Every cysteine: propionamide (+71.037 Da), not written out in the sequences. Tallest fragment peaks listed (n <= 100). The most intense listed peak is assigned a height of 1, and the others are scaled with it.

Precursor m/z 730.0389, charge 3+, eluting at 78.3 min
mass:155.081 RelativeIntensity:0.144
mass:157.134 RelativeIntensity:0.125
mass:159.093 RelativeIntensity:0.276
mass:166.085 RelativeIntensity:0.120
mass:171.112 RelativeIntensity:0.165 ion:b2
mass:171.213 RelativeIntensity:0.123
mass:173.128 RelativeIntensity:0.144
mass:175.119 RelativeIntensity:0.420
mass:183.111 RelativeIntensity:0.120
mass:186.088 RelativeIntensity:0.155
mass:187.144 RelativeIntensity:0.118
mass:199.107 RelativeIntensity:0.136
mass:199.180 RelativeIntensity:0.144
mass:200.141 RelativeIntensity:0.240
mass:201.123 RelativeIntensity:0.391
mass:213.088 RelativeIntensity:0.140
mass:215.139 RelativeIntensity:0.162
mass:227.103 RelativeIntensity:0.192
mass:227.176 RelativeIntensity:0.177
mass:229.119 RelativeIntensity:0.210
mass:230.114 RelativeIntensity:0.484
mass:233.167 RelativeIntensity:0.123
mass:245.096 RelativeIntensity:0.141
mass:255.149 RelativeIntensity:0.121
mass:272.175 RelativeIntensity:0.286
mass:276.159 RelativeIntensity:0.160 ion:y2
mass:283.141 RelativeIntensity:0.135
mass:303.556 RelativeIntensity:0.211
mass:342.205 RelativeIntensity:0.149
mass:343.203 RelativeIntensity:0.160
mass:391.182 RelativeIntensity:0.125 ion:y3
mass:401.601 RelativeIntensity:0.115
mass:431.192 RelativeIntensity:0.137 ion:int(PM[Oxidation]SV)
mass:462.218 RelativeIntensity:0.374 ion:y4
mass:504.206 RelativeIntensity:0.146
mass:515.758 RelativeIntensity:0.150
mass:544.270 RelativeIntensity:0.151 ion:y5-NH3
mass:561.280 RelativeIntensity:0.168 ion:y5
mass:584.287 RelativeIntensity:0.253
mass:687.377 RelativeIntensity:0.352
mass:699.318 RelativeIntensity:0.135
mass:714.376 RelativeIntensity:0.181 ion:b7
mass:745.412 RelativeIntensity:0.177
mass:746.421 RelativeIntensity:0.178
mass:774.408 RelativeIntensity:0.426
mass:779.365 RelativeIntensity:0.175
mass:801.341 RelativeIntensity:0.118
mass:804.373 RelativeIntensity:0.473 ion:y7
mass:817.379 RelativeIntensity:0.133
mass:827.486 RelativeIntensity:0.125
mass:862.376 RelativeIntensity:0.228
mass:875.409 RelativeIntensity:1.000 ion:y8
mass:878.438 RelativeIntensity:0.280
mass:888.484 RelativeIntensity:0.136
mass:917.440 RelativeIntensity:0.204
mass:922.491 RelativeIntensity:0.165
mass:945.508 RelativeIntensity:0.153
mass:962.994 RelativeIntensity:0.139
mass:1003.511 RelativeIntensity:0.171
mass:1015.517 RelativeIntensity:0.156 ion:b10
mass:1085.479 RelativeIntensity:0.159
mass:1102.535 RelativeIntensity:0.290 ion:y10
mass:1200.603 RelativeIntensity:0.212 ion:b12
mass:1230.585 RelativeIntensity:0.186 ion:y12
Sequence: LGIPM[Oxidation]SVLMGANIANEVADEK
Estimated confidence: likely
Competing matches: LGIPMSVLM[Oxidation]GANIANEVADEK (long shot)
Protein match: Glycerol-3-phosphate dehydrogenase [NAD(+)], cytoplasmic (GPD1, Q5EA88) | Location: 140-160 | Protein's organism: Bos taurus | Measured neutral mass: 2187.095 Da

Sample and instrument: Material from Bos taurus was analysed. Sample details: strain: German Holstein; material: kidney cortex and medulla; medium: total mixed ration, 15% crude protein. Digest: trypsin. Instrument for these spectra: Q Exactive HF.